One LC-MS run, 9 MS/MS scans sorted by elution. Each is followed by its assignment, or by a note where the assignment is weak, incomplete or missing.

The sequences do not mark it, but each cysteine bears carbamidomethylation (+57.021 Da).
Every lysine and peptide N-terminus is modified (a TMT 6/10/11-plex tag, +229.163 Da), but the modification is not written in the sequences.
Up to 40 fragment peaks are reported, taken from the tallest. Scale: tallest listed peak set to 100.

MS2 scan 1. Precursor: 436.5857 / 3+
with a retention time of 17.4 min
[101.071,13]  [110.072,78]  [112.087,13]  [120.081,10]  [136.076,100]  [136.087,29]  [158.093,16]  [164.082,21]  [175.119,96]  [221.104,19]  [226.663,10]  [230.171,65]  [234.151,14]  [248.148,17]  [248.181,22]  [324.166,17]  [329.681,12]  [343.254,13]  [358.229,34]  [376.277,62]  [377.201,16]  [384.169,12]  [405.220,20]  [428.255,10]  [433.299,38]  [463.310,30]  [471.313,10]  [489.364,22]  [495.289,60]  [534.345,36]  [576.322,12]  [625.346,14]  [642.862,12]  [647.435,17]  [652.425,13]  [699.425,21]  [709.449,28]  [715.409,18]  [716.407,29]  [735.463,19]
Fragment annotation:
| m/z | ion |
|---|---|
| 101.071 | immonium Q |
| 230.171 | whole tag |
| 376.277 | y1 |
| 377.201 | b1 |
| 433.299 | y2 |
Match: M(ox)LQQEGK - 90%

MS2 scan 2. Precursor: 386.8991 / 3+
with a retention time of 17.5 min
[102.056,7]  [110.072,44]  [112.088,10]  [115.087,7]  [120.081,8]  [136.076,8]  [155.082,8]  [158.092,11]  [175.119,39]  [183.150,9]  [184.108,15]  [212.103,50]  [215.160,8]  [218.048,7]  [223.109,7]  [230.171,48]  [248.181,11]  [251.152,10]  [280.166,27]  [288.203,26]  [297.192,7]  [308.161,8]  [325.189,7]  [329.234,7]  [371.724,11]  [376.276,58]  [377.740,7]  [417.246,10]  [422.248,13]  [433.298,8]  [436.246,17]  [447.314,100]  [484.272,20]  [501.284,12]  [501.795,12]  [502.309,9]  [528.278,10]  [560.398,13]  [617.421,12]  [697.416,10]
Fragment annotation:
| m/z | ion |
|---|---|
| 102.056 | immonium E |
| 112.088 | immonium R-NH3 |
| 158.092 | y1-NH3 |
| 175.119 | y1 |
| 230.171 | whole tag |
| 251.152 | b2(2+) |
| 288.203 | y2 |
| 371.724 | b4(2+) |
| 417.246 | y3 |
| 436.246 | b5(2+) |
| 484.272 | b2-NH3 |
| 528.278 | y4-NH3 |
Match: RDLQELR - 99%

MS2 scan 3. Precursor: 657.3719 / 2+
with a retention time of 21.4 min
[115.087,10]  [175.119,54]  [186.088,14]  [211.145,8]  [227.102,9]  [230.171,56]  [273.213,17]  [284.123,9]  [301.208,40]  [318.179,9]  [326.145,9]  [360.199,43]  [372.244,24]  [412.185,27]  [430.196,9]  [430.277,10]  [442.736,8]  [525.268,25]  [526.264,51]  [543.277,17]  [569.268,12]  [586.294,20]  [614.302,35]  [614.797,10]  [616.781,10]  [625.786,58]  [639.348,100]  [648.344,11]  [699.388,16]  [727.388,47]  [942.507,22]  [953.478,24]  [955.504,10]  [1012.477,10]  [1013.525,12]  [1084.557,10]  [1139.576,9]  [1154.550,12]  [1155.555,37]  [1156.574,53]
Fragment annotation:
| m/z | ion |
|---|---|
| 175.119 | y1 |
| 230.171 | whole tag |
| 273.213 | a1 |
| 301.208 | b1 |
| 372.244 | b2 |
| 430.277 | y4 |
| 942.507 | y9 |
| 955.504 | b8 |
| 1013.525 | y10 |
Match: AAPSAQEALAR - 99%

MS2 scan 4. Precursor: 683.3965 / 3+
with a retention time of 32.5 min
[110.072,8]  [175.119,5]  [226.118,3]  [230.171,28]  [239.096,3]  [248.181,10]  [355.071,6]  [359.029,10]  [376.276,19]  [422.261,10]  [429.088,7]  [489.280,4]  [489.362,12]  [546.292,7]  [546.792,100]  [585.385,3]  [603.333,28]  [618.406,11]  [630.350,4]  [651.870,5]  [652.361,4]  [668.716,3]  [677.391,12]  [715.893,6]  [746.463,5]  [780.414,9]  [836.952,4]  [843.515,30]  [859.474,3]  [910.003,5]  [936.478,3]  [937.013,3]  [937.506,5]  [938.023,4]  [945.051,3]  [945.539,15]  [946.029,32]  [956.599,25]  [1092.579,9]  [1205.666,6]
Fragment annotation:
| m/z | ion |
|---|---|
| 226.118 | int(PQ) |
| 230.171 | whole tag |
| 376.276 | y1 |
| 422.261 | y5(2+) |
| 489.280 | b4(2+) |
| 489.362 | y2 |
| 546.792 | b5(2+) |
| 603.333 | b6(2+) |
| 618.406 | y3 |
| 651.870 | b7(2+) |
| 677.391 | parent-H2O(3+) |
| 715.893 | b8(2+) |
| 746.463 | y4 |
| 780.414 | b9(2+) |
| 836.952 | b10(2+) |
| 843.515 | y5 |
| 859.474 | y10(2+) |
| 956.599 | y6 |
| 1092.579 | b5 |
| 1205.666 | b6 |
Match: TCKEDLPQELK - 99%

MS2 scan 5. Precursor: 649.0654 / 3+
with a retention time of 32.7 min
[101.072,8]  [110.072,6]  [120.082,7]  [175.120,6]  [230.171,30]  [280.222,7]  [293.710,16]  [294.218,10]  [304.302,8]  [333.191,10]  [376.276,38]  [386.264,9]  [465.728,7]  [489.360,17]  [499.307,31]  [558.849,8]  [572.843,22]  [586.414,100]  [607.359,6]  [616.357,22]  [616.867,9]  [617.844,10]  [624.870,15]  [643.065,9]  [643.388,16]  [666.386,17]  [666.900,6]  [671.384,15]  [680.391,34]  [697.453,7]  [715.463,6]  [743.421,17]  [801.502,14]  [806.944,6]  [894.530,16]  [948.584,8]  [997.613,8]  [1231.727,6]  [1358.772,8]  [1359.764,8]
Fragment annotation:
| m/z | ion |
|---|---|
| 101.072 | immonium Q |
| 120.082 | immonium F |
| 230.171 | whole tag |
| 293.710 | y3(2+) |
| 294.218 | b1(2+) |
| 376.276 | y1 |
| 386.264 | b3(2+) |
| 489.360 | y2 |
| 499.307 | b5(2+) |
| 572.843 | b6(2+) |
| 586.414 | y3 |
| 607.359 | b7-H2O(2+) |
| 616.357 | b7(2+) |
| 643.065 | parent-H2O(3+) |
| 643.388 | parent-NH3(3+) |
| 671.384 | b8-H2O(2+) |
| 680.391 | b8(2+) |
| 697.453 | y4-NH3 |
| 801.502 | y5 |
| 948.584 | y6 |
| 997.613 | b5 |
| 1231.727 | b7 |
| 1358.772 | y10 |
| 1359.764 | b8 |
Match: KPSPEFSQPLK - 99%

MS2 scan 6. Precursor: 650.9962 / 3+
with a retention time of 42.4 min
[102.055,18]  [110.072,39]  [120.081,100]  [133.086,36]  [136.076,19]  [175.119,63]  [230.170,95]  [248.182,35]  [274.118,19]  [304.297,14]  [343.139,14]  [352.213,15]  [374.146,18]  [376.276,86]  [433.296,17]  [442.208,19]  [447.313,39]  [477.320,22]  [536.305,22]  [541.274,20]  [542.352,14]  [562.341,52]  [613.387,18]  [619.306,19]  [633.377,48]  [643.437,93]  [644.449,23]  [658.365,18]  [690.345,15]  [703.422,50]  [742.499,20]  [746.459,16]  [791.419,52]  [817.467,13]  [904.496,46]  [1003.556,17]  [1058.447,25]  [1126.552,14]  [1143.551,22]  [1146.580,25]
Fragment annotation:
| m/z | ion |
|---|---|
| 102.055 | immonium E |
| 120.081 | immonium F |
| 136.076 | immonium Y |
| 230.170 | whole tag |
| 376.276 | y1 |
| 447.313 | y2 |
| 562.341 | y3 |
| 633.377 | y4 |
| 746.459 | y5 |
| 1058.447 | b7 |
Match: M(ox)YGCTEAFLADAK - 99%

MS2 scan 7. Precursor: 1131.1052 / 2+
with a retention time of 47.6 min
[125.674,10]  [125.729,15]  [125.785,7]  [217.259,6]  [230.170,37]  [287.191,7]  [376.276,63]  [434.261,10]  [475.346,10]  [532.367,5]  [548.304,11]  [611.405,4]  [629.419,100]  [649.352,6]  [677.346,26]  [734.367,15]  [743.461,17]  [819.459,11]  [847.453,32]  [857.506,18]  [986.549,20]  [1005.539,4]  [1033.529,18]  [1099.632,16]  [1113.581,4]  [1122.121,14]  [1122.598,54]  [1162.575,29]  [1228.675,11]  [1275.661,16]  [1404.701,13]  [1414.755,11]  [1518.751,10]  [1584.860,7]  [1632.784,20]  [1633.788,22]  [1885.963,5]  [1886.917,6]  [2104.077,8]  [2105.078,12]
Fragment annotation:
| m/z | ion |
|---|---|
| 230.170 | whole tag |
| 287.191 | b1 |
| 376.276 | y1 |
| 434.261 | b2 |
| 475.346 | y2 |
| 532.367 | y3 |
| 548.304 | b3 |
| 611.405 | y4-H2O |
| 629.419 | y4 |
| 649.352 | a4 |
| 677.346 | b4 |
| 734.367 | b5 |
| 743.461 | y5 |
| 819.459 | a6 |
| 847.453 | b6 |
| 857.506 | y6 |
| 986.549 | y7 |
| 1005.539 | a7 |
| 1033.529 | b7 |
| 1099.632 | y8 |
| 1122.598 | parent-NH3(2+) |
| 1162.575 | b8 |
| 1228.675 | y9 |
| 1275.661 | b9 |
| 1404.701 | b10 |
| 1414.755 | y10 |
| 1518.751 | b11 |
| 1584.860 | y12 |
| 1632.784 | b12 |
| 1633.788 | b12 isotope |
Match: GFNEGLWEIENNPGVK - 99%

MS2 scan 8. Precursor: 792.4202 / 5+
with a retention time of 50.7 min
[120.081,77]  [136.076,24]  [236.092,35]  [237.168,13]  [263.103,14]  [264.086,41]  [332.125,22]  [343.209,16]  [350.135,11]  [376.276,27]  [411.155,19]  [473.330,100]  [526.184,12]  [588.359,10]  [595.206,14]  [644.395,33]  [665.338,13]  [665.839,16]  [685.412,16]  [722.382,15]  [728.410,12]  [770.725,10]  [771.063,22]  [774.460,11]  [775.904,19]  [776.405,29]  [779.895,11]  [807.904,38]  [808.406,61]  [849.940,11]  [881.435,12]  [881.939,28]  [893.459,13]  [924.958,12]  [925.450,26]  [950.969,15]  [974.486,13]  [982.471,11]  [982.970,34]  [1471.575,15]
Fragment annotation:
| m/z | ion |
|---|---|
| 120.081 | immonium F |
| 136.076 | immonium Y |
| 343.209 | y4(2+) |
| 376.276 | y1 |
| 588.359 | y3 |
| 685.412 | y4 |
Match: VLHPPPDQENVQYADLDFEAILLQPSNPPDK - 50%; VLHPPPDQENVQYADLDFEAILLQPSNPDPK - 10%

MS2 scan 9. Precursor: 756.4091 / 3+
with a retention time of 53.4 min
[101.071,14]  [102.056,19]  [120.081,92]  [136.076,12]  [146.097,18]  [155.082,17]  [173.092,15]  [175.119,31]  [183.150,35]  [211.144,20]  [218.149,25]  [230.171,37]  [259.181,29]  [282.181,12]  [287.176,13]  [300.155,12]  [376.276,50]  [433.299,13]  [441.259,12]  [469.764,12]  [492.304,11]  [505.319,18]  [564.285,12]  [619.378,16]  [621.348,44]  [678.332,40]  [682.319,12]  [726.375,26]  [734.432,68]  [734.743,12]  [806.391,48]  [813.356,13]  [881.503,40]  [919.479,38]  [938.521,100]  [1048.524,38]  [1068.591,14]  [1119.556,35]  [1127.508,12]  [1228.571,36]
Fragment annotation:
| m/z | ion |
|---|---|
| 101.071 | immonium Q |
| 102.056 | immonium E |
| 120.081 | immonium F |
| 136.076 | immonium Y |
| 155.082 | int(GP) |
| 175.119 | y1 |
| 183.150 | int(PL-CO) |
| 211.144 | int(PL) |
| 230.171 | whole tag |
| 282.181 | int(PLA) |
| 492.304 | b2 |
| 564.285 | y4 |
| 621.348 | b3 |
| 678.332 | y5 |
| 734.432 | b4 |
| 806.391 | y6 |
| 881.503 | b5 |
| 919.479 | y7 |
| 938.521 | b6 |
| 1048.524 | y8 |
| 1119.556 | y9 |
Match: YVEIFGPLAELQNQNFR - 99%

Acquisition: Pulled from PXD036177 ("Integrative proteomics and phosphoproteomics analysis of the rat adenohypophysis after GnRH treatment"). Sample species: Rattus norvegicus. The sample: material: adenohypophysis; multiplexed conditions: negative control and GnRH (gonadorelin) treated. The proteins were cleaved with trypsin. MS instrument: Q Exactive HF | fragmentation: HCD.